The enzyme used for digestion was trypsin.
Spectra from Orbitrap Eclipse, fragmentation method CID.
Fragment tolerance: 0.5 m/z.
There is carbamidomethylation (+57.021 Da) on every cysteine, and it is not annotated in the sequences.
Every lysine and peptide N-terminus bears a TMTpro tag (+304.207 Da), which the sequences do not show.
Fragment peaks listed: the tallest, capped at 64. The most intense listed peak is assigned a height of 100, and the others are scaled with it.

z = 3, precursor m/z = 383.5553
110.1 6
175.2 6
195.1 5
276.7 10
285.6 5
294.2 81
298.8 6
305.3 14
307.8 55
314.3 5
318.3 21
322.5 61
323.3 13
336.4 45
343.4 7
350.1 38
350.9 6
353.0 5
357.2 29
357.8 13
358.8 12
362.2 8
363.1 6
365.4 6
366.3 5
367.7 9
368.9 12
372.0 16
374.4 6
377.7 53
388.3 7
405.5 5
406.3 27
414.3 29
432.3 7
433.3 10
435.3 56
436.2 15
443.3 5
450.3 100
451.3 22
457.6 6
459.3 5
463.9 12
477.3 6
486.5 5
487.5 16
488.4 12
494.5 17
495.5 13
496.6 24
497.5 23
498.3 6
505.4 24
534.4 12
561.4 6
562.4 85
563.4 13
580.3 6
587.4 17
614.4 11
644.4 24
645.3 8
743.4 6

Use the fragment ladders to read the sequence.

Precursor neutral mass is 1147.644 Da (m/z 383.5553, charge state 3+).

The y ions, taken from the C-terminus, build up from water plus a proton (19.018):
y1 175.2: +156.2 = R
y3 450.3: +275.1 = a gap consistent with C(+57.02) + D, or F + Q, or M(+15.99) + Q
y4 587.4: +137.1 = H
y5 644.4: +57.0 = G
y6 743.4: +99.0 = V
MH+ minus the last y ion: 405.3 = T with the terminal +304.21

In the b series, reading runs from the N-terminus and begins at a proton (1.007):
b1 406.3: +405.3 = T with the terminal +304.21
b2 505.4: +99.1 = V
b3 562.4: +57.0 = G

The steps fix TVGH[gap 275.1]R, where a mass stands for residues that they leave open.

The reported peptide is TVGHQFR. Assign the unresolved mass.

275.1 Da is QF, whose residues add up to 275.127.
Its calculated mass is 1147.642 Da, and the precursor gives 1147.644.

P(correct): 0.99
Matched peaks:
imm(H) 110.1
y1 175.2
y4++ 294.2
y5++ 322.5
b4++ 350.1
precursor-H2O+++ 377.7
b1 406.3
b5++ 414.3
y3-H2O 432.3
y3-NH3 433.3
y3 450.3
y3 iso1 451.3
a2 477.3
b2 505.4
a3 534.4
b3 562.4
b3 iso1 563.4
y4 587.4
y5 644.4
y5 iso1 645.3
y6 743.4